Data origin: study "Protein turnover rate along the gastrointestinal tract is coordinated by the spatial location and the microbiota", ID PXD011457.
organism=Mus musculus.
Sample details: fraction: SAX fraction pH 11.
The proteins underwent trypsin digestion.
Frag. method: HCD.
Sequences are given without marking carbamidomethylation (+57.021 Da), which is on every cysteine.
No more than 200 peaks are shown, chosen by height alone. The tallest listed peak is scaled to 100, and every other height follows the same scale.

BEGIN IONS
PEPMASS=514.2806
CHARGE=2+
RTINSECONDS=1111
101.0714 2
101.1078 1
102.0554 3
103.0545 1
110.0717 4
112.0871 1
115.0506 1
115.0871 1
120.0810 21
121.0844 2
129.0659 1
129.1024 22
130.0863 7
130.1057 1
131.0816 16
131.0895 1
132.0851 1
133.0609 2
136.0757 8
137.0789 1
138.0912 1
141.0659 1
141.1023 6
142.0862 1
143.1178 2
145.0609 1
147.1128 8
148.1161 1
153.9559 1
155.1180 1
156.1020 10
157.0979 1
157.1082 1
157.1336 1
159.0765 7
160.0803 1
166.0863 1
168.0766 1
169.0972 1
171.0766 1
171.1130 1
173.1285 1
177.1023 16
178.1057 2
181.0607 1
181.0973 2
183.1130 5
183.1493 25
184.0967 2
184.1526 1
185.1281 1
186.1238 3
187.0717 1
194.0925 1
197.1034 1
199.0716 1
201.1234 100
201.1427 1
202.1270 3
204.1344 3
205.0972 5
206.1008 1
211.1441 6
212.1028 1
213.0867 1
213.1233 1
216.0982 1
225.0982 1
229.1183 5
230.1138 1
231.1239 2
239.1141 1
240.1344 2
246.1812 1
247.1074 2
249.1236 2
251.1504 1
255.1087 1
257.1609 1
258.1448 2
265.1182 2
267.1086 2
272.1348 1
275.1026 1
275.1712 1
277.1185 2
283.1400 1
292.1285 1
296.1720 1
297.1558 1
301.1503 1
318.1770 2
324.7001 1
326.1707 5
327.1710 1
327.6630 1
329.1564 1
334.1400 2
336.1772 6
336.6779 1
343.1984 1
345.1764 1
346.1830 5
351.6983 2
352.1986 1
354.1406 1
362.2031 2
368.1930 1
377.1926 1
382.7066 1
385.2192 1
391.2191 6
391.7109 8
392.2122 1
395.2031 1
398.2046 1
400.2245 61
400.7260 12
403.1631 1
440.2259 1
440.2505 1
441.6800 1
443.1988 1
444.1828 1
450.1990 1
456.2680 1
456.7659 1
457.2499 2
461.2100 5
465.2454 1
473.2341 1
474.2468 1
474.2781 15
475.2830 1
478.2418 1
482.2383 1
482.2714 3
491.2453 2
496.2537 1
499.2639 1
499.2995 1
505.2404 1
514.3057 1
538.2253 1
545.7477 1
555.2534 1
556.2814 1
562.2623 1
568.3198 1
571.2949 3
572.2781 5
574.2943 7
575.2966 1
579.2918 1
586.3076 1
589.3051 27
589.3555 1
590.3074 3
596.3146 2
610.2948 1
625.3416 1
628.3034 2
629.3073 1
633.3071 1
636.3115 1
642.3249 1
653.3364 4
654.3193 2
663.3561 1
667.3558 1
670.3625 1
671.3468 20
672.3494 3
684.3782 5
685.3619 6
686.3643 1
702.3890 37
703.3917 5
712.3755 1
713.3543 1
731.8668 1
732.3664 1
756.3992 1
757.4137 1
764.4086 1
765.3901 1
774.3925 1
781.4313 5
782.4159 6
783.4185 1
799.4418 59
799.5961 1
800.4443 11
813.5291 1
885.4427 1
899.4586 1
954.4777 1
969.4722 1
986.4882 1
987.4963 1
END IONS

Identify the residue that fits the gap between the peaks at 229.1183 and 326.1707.
Subtraction gives 97.0524, which matches the residue mass of proline (P) (97.0528).

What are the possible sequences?
DIPLDRNGK (prob. 0.99)

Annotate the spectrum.
101.1078: Imm-K
112.0871: Imm-R-NH3
129.1024: y1-H2O
130.0863: y1-NH3
130.1057: y1-H2O isotope
131.0895: y1-NH3 isotope
147.1128: y1
148.1161: y1 isotope
183.1493: int IP-CO
184.1526: int IP-CO isotope
186.1238: y2-H2O
201.1234: a2
202.1270: a2 isotope
204.1344: y2
211.1441: int IP
229.1183: b2
272.1348: int DR
301.1503: y3-NH3
318.1770: y3
326.1707: b3
327.1710: b3 isotope
351.6983: y6++
352.1986: y6++ isotope
385.2192: int LDR
391.2191: y7-H2O++
391.7109: y7-NH3++
392.2122: y7-NH3++ isotope
400.2245: y7++
400.7260: y7++ isotope
443.1988: int DRNG
456.2680: y4-H2O
456.7659: y8++
457.2499: y4-NH3
474.2781: y4
475.2830: y4 isotope
482.2714: int PLDR
499.2639: int LDRN
571.2949: y5-H2O
572.2781: y5-NH3
589.3051: y5
590.3074: y5 isotope
596.3146: int PLDRN
653.3364: int PLDRNG
684.3782: y6-H2O
685.3619: y6-NH3
686.3643: y6-NH3 isotope
702.3890: y6
703.3917: y6 isotope
781.4313: y7-H2O
782.4159: y7-NH3
783.4185: y7-NH3 isotope
799.4418: y7
800.4443: y7 isotope
Another precursor seems to contribute: SAVGFEYQGKTEKHESQK [z=4] - b2 159.0765, b3 258.1448, y2 275.1712, y3 362.2031, y4 491.2453, y5 628.3034, y6 756.3992, y7 885.4427, y8 986.4882